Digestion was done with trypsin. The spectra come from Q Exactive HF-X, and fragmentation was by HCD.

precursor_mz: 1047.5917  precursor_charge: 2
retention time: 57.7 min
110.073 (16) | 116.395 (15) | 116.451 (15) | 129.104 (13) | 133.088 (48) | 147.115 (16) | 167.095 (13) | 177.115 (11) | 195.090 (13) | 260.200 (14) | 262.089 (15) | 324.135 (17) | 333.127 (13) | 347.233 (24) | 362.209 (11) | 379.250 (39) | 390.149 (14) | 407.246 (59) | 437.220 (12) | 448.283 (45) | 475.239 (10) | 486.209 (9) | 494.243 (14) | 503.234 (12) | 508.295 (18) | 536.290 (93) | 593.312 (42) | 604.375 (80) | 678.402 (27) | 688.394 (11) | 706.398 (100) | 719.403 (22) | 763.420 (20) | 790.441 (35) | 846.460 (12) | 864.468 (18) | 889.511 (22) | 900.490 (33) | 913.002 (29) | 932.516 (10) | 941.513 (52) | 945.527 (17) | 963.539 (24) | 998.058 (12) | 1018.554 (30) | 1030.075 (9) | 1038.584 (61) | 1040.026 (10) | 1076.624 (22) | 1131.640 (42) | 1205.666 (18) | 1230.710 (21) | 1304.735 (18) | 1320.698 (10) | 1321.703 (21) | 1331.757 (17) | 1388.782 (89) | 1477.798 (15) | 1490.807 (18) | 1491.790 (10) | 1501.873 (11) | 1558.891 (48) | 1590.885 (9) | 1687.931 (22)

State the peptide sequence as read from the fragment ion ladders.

Precursor at m/z 1047.5917 and 2+, hence neutral mass 2093.169 Da.

Starting from water plus a proton (19.018), the y series reads from the C-terminus:
y1 147.115: +128.097 = K
y2 260.200: +113.085 = L/I
y3 347.233: +87.033 = S
y4 448.283: +101.050 = T
y 604.375: +156.092 = a gap that could be R, or G + V
y 719.403: +115.028 = D
y 790.441: +71.038 = A
y 889.511: +99.070 = V
y 1018.554: +129.043 = E
y 1131.640: +113.086 = L/I
y 1230.710: +99.070 = V
y 1331.757: +101.047 = T
y 1388.782: +57.025 = G
y 1501.873: +113.091 = L/I
y 1558.891: +57.018 = G
y 1687.931: +129.040 = E
MH+ exceeds the last y ion by 406.25, corresponding to a stretch that the mass alone does not identify

b series, reading in from the N-terminus, initial value a proton (1.007):
b 407.246: +406.239 = a stretch that the mass alone does not identify
b 536.290: +129.044 = E
b 593.312: +57.022 = G
b 706.398: +113.086 = L/I
b 763.420: +57.022 = G
b 864.468: +101.048 = T
b 963.539: +99.071 = V
b 1076.624: +113.085 = L/I
b 1205.666: +129.042 = E
b 1304.735: +99.069 = V
b 1490.807: +186.072 = a gap that could be W, or A + D, or E + G

Reading, N- to C-terminus: [406.239 Da]EGLGTVLEVAD[156.092 Da]TSLK (unresolved stretches are given as masses). Any L could be I.

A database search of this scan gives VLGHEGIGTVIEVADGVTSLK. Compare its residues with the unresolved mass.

406.239: VLGH, 406.233 by calculation
156.092: GV, 156.090 by calculation
Calculated mass 2093.137 Da; observed 2093.169 Da.

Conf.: high, 99%
What each peak is: H immonium = 110.07, y1-H2O = 129.10, y1 = 147.12, int. GH-CO = 167.10, int. GH = 195.09, y2 = 260.20, int. GHE = 324.14, y3 = 347.23, a4 = 379.25, b4 = 407.25, int. LGHE = 437.22, y4 = 448.28, a5 = 508.30, b5 = 536.29, b6 = 593.31, y6 = 604.38, a7 = 678.40, b14^2 = 688.39, b7 = 706.40, y7 = 719.40, b8 = 763.42, y8 = 790.44, b9-H2O = 846.46, b9 = 864.47, y9 = 889.51, y18^2 = 913.00, y19^2 = 941.51, b10-H2O = 945.53, b10 = 963.54, y20^2 = 998.06, y10 = 1018.55, precursor-H2O^2 = 1038.58, b11 = 1076.62, y11 = 1131.64, b12 = 1205.67, y12 = 1230.71, b13 = 1304.74, y13 = 1331.76, y14 = 1388.78, b15 = 1490.81, y15 = 1501.87, y16 = 1558.89, y17 = 1687.93
Apparently also in the isolation window: M[Oxidation]NAGILGVGSYIPDNIVTNK, 2+, precursor 1046.55. Ions: b2 = 262.09, b3 = 333.13, y3 = 362.21, b4 = 390.15, b5 = 503.23, y8 = 900.49, y12 = 1320.70